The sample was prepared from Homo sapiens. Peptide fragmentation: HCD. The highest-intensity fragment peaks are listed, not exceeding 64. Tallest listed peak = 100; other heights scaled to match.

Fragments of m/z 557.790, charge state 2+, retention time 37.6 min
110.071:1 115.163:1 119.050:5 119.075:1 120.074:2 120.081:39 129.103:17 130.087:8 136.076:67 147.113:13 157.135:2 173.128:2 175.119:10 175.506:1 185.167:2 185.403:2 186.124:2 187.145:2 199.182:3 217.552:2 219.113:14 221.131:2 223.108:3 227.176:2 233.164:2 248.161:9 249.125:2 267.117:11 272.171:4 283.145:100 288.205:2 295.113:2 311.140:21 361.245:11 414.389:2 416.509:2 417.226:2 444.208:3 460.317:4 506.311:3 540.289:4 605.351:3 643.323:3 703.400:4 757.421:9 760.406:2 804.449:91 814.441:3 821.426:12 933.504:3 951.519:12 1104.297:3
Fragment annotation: imm(F) 120.081; y1-H2O 129.103; y1-NH3 130.087; imm(Y) 136.076; y1 147.113; internal FT-CO 221.131; y2 248.161; internal FT 249.125; a2 283.145; b2 311.140; y3 361.245; internal TNEV 444.208; y4 460.317; y6 703.400; y7 804.449; y8-H2O 933.504; y8 951.519
Rank 1: YFTNEVLTK (good)
Mods: none | Chemical formula: C52H79N11O16 | Share of listed intensity explained: 76% | Protein's organism: Homo sapiens | Neutral mass: 1113.565 Da | Stretches of unproven order: N4-E5